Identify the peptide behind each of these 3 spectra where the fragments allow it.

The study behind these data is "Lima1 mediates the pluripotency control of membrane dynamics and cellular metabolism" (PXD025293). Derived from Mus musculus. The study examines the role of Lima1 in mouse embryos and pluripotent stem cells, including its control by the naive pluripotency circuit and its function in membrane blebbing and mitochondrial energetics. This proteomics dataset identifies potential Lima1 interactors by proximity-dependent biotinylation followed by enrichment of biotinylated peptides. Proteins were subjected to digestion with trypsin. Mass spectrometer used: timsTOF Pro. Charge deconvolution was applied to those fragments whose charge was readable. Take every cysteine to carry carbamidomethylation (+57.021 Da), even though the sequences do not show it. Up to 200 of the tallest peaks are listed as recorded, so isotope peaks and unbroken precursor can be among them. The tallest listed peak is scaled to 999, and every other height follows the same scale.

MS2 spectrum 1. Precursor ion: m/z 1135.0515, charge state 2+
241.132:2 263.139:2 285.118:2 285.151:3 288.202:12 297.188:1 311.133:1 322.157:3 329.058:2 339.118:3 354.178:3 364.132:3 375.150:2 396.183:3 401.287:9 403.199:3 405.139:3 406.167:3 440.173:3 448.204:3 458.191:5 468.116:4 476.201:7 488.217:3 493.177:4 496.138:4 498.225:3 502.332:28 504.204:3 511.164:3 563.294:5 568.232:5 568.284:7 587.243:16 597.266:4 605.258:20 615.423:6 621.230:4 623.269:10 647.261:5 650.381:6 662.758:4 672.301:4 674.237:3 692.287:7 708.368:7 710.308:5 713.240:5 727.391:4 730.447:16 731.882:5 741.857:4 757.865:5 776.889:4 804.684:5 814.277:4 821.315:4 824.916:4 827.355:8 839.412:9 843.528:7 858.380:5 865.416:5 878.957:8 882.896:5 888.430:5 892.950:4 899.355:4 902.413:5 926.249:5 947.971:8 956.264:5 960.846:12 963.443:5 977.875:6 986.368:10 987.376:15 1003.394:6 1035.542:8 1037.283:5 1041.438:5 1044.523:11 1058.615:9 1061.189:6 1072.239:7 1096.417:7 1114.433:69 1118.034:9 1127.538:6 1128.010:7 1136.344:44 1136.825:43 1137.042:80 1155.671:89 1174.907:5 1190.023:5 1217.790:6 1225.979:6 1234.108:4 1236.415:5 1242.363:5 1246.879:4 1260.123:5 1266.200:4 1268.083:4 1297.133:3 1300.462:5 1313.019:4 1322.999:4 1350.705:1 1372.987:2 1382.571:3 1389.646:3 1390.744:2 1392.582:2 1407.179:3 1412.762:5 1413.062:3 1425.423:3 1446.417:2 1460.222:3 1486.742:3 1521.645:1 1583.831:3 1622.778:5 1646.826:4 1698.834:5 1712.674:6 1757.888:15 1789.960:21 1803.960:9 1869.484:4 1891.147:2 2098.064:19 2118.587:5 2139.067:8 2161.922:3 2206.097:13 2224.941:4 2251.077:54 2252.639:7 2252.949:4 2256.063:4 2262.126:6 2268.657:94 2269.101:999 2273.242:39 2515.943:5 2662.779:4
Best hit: ATDSTFSM(+15.99)EQPGGTLDLTLIR (prob. 90%)
Ions assigned:
prec 2269.101
y11 1155.671
b10 1114.433
y4 502.332
b6-18 605.258
y6 730.447
y2 288.202
b6 623.269
b9 986.368
y3 401.287
y10 1058.615
y17^2 947.971
b5 476.201
b10-18 1096.417
y7 843.528
b7-18 692.287
y5 615.423
b5-18 458.191
y13 1412.762
y15 1646.826
a5 448.204
b4 375.150
b15-18 1521.645

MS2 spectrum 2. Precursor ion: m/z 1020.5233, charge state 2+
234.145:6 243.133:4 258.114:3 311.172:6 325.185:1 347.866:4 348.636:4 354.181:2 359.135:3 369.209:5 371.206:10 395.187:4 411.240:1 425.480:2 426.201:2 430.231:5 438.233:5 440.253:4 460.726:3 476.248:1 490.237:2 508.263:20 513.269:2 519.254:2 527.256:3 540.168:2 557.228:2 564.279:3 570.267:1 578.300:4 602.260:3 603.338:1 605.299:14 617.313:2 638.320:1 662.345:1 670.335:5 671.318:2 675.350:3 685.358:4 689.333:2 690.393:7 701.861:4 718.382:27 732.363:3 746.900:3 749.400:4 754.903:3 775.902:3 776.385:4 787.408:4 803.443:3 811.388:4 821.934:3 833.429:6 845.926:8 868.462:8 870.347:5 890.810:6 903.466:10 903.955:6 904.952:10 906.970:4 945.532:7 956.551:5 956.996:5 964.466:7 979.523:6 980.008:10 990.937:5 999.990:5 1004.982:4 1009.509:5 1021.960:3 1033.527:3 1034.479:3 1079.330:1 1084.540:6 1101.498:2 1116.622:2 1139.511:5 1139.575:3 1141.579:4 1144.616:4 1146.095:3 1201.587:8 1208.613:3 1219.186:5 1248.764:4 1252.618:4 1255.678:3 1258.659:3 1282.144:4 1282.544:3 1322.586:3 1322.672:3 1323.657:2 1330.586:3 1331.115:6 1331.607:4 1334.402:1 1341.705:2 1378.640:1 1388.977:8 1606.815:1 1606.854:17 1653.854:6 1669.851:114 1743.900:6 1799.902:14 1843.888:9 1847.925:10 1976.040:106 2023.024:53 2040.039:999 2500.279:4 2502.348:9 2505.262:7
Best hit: GALEPHINAQIM(+15.99)QLHHSK (prob. 90%)
Ions assigned:
prec 2040.039
b15 1669.851
b7 718.382
y4 508.263
b6 605.299
b9 903.466
y3 371.206
a7 690.393
y2 234.145
b16^2 903.955
y8 1009.509
y6 749.400
b11 1144.616
y11 1322.672
y10 1208.613
y6-17 732.363
y11-64 1258.659
y3-17 354.181
y5-18 603.338

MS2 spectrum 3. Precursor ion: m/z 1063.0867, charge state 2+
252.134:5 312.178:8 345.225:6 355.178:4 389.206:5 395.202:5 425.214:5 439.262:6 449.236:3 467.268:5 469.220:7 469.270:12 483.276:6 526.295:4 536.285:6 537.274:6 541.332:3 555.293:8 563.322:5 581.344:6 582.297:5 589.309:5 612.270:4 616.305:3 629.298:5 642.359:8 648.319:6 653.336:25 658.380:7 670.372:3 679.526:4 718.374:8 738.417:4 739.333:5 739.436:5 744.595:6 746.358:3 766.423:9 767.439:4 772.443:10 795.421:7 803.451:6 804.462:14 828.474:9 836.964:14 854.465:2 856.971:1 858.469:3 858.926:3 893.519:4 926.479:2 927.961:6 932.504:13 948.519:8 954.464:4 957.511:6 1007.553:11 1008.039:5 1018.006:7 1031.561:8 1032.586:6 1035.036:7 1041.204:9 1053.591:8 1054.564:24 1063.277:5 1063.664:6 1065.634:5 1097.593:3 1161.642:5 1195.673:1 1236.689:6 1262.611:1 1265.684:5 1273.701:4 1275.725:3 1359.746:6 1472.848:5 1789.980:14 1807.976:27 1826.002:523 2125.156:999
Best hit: LWPGQALSLQVEQLLHHR (prob. 60%); or none of these (prob. 40%)
Ions assigned:
prec 2125.156
y16 1826.002
y16-18 1807.976
b6 653.336
prec-17^2 1054.564
y7 932.504
y13^2 772.443
b7 766.423
y2 312.178
y8 1031.561
b9-18 948.519
y5-17 658.380
int WPGQ 469.220
y11 1359.746
y6 803.451
b5 582.297
y12 1472.848
y3 449.236